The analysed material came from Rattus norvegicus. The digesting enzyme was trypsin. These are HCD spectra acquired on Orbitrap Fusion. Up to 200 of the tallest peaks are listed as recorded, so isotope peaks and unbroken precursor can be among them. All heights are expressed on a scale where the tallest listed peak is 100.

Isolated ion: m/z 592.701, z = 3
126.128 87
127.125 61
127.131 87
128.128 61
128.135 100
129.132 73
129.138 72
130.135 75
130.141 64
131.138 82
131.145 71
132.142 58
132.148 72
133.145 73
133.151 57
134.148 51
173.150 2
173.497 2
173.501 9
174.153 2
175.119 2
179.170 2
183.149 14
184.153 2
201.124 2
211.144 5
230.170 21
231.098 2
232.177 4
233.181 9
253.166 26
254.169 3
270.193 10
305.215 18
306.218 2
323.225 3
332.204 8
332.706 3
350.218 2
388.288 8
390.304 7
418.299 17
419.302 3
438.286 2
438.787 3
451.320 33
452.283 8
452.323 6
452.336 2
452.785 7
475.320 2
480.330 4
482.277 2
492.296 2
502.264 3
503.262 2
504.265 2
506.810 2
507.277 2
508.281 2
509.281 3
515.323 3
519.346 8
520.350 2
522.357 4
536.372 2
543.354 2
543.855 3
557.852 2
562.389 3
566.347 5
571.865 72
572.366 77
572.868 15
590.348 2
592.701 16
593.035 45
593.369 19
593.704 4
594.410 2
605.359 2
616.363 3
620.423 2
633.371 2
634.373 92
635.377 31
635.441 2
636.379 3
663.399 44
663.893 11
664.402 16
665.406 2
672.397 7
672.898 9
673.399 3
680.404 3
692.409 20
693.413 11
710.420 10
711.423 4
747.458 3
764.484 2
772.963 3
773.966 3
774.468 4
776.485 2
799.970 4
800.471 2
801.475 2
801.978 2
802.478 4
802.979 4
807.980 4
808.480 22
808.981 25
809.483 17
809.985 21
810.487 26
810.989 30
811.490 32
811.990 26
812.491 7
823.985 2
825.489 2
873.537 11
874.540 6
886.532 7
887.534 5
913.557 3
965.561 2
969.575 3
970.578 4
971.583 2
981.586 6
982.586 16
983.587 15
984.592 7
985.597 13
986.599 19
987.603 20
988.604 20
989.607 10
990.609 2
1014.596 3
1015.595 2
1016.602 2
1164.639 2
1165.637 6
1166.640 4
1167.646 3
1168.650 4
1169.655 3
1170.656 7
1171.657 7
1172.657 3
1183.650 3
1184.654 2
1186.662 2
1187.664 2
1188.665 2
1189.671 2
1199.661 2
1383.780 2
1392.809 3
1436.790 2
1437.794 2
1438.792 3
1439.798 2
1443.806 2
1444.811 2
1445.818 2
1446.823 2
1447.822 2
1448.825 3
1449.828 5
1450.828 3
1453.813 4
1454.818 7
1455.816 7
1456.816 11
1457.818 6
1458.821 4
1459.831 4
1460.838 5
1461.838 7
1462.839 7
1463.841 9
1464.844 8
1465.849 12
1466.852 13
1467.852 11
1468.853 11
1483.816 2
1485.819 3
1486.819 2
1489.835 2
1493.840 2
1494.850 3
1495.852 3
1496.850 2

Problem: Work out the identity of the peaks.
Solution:
reporter	126.13
reporter	127.13
reporter	127.13
reporter	128.13
reporter	128.14
reporter	129.13
reporter	129.14
reporter	130.14
reporter	130.14
reporter	131.14
reporter	131.15
reporter	132.14
reporter	132.15
reporter	133.15
reporter	133.15
reporter	134.15
intact tag	305.22
intact tag+i	306.22
y3^2	332.20
y3^2+i	332.71
a1	390.30
b1	418.30
b1+i	419.30
y1	451.32
b5^2	452.28
y1+i	452.32
b5^2+i	452.79
IRPI internal	480.33
b6-NH3^2	492.30
y6-NH3^2	506.81
y6^2	515.32
b2	519.35
b2+i	520.35
y2	566.35
y7^2	571.87
y7^2+i	572.37
y7^2+2i	572.87
p^3	592.70
b3-H2O	616.36
b3	634.37
b3+i	635.38
b3+2i	636.38
y3	663.40
y3+i	664.40
y3+2i	665.41
b4	747.46
y4	776.49
y5	873.54
y5+i	874.54
b5-NH3	886.53
b5-NH3+i	887.53

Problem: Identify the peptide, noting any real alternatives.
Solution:
* [TMTpro]-LTDIRPIPDK[TMTpro] - confident

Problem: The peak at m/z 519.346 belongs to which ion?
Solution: The ion b2 accounts for m/z 519.346: the first 2 residues (LT), charge 1+.